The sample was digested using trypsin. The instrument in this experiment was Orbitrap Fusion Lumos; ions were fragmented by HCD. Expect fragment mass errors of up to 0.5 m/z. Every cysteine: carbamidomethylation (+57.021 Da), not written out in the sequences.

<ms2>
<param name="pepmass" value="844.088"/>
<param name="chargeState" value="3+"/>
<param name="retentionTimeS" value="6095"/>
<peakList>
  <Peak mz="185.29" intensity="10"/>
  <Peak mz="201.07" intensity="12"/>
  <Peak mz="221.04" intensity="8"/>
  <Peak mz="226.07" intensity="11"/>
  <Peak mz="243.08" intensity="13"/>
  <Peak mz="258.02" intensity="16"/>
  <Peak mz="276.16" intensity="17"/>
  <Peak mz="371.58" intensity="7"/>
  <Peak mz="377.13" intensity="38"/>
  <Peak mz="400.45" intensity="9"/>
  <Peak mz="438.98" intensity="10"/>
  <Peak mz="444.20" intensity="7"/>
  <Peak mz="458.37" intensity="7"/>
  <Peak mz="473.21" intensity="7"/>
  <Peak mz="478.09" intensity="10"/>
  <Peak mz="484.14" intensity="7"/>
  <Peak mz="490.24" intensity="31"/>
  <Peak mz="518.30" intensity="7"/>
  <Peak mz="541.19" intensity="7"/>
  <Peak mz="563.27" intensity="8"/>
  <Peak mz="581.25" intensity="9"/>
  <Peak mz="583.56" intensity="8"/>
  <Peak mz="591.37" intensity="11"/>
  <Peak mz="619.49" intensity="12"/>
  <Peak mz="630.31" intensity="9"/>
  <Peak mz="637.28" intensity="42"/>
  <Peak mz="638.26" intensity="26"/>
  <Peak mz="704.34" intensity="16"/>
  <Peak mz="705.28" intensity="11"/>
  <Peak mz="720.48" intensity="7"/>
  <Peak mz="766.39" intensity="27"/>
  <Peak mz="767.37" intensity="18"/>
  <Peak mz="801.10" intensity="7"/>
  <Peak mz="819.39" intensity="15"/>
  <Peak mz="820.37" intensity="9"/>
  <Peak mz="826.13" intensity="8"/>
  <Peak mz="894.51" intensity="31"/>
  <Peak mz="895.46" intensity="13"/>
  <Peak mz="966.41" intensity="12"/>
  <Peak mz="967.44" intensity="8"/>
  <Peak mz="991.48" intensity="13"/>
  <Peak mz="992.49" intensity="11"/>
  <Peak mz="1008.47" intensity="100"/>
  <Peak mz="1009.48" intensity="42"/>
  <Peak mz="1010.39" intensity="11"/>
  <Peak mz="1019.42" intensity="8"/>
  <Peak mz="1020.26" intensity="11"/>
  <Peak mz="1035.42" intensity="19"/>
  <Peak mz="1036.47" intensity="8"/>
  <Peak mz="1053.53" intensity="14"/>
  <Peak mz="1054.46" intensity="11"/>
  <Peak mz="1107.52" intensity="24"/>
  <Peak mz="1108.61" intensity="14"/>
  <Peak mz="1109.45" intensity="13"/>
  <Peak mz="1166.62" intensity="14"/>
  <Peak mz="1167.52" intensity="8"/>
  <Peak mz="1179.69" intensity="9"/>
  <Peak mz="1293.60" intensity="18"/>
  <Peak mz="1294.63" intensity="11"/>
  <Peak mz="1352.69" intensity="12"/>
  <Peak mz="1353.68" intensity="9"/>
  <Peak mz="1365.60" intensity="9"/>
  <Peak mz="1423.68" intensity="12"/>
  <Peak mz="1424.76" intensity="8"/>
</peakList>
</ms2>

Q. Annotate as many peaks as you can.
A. 276.16 [y2+], 377.13 [y3+], 490.24 [y4+], 637.28 [y5+], 766.39 [y6+], 894.51 [y7+], 1008.47 [y8+], 1107.52 [y9+], 1293.60 [y11+], 221.04 [b2+], 478.09 [b5+], 591.37 [b6+], 704.34 [b7+], 819.39 [b8+], 966.41 [b9+], 1053.53 [b10+], 1166.62 [b11+], 619.49 [b12++], 1352.69 [b13+], 1423.68 [b14+], 473.21 [y4-NH3+], 991.48 [y8-NH3+], 1035.42 [b10-H2O+], 563.27 [a6+], 767.37 [y6+ 13C], 820.37 [b8+ 13C], 895.46 [y7+ 13C], 967.44 [b9+ 13C], 992.49 [y8-NH3+ 13C], 1009.48 [y8+ 13C], 1036.47 [b10-H2O+ 13C], 1054.46 [b10+ 13C], 1108.61 [y9+ 13C], 1167.52 [b11+ 13C], 1294.63 [y11+ 13C], 1353.68 [b13+ 13C], 1424.76 [b14+ 13C]

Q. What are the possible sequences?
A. YGAGELLDFSLADAVNQEFLTTR
Confidence: confident
Competing matches: none close

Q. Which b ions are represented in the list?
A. b2, b5, b6, b7, b8, b9, b10, b11, b12, b13 and b14.

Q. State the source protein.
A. Desmin (DES, P17661), residues 83 to 105.

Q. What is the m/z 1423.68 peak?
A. m/z: 1423.68 | Ion: b14+ | Description: the first 14 residues (YGAGELLDFSLADA), charge 1+